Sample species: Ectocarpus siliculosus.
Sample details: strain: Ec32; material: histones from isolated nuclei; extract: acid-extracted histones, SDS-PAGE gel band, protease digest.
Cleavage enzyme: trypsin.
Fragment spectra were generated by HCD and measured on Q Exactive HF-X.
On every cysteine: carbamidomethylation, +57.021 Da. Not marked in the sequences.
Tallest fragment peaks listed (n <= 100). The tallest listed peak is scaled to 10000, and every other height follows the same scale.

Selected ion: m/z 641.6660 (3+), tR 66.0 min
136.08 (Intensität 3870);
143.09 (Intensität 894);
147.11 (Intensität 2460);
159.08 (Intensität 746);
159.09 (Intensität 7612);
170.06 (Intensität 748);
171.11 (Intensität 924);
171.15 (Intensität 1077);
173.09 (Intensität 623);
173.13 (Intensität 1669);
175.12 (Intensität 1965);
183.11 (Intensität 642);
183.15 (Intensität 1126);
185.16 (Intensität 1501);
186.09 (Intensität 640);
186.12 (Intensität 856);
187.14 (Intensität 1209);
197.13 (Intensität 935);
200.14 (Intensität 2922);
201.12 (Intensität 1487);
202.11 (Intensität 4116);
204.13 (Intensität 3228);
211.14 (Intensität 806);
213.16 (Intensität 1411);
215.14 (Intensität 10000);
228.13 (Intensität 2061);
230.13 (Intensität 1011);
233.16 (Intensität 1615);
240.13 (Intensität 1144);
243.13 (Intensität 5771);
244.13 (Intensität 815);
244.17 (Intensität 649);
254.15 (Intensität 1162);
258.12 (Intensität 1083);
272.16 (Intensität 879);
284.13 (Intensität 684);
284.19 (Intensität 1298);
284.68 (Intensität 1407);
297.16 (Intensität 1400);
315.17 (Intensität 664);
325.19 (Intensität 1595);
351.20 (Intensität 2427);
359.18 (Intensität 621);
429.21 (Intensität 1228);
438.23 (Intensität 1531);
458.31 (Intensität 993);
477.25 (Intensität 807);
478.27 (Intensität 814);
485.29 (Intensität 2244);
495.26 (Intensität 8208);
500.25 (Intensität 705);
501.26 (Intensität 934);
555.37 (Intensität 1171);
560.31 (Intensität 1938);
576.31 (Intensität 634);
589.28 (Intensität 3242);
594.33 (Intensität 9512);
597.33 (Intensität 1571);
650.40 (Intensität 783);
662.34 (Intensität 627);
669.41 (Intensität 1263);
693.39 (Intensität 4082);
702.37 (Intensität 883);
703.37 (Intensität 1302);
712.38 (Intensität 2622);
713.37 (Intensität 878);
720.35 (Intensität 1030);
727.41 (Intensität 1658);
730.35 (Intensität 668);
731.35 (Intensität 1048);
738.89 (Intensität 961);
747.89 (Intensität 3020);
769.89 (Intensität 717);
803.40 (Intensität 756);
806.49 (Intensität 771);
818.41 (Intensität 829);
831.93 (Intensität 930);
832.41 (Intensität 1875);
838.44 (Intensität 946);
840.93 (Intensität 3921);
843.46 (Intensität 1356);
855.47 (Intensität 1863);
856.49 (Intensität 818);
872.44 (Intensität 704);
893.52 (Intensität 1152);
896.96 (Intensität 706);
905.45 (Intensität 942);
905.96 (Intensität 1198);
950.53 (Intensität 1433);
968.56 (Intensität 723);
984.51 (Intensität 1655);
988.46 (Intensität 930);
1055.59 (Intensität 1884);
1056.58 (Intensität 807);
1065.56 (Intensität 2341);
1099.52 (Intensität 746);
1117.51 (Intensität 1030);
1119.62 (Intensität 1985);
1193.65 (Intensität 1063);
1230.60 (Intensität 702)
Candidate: LEWATEKDGSLVVGSFGK (prob. 0.99)
Calculated monoisotopic mass: 1921.9785 Da
Share of listed intensity explained: 55%
Cleavages seen: 15 of 17
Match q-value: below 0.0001
Organism: Ectocarpus siliculosus
Neutral mass: 1921.976 Da
Residues the ladder does not order: T5-E6, G9-S10
Peaks accounted for: 215.14 a2; 594.33 y6; 495.26 y5; 159.09 Imm-W; 243.13 b2; 693.39 y7; 840.93 y16++; 204.13 y2; 747.89 y15++; 712.38 y14++; 147.11 y1; 351.20 y3; 1065.56 y11; 832.41 y16-NH3++; 173.13 internal-SL-CO; 597.33 y12++; 438.23 y4; 185.16 internal-LV-CO; 201.12 internal-SL; 950.53 y10; 213.16 internal-LV; 703.37 y14-H2O++; 429.21 b3; 905.96 y17++ M+1; 258.12 internal-WA; 1193.65 y12; 1117.51 b10; 230.13 internal-WA-CO; 738.89 y15-H2O++; 905.45 y17++; 831.93 y16-H2O++; 186.12 y2-H2O; 477.25 y5-H2O; 1099.52 b10-H2O; 500.25 b4; 1230.60 b11; 183.11 internal-SL-H2O; 576.31 y6-H2O; 173.09 internal-AT